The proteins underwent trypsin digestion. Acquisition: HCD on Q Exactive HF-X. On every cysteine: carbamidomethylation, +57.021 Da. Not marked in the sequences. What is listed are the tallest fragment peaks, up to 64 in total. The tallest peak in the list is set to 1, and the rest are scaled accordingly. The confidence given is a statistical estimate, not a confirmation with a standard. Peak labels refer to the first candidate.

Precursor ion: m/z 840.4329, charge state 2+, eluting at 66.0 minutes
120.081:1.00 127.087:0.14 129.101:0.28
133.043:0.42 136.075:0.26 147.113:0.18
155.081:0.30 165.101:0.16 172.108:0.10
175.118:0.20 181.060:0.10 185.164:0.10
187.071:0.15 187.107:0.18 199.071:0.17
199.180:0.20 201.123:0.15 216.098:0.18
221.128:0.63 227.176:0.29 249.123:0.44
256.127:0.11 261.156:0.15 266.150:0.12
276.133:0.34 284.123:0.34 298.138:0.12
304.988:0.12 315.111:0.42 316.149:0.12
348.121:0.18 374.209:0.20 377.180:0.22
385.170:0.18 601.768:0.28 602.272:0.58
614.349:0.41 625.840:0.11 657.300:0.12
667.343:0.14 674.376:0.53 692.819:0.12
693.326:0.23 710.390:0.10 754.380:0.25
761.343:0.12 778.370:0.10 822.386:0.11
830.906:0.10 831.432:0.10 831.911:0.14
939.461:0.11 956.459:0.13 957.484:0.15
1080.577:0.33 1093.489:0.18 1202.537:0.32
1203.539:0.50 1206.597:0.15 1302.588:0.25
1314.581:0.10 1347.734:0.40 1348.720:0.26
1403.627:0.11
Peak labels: y1 +K at 147.113; y2 +N at 261.156; y6 at 710.390; y10 at 1080.577; y12++ +GL at 625.840; y13 +P at 1347.734; y13++ at 674.376; y14++ +C at 754.380; b7 at 657.300; y1-H2O at 129.101; b2-H2O at 155.081; b3-H2O at 315.111; precursor-H2O++ at 831.432; precursor-NH3++ at 831.911; immonium C(cam) at 133.043
Putative peptide: ATCPGLGELAHALQNK
Probability: 0.99
Mods: only the fixed ones; Calculated monoisotopic mass: 1678.8461 Da; Intensity explained: 26%; Bond coverage: 8 of 15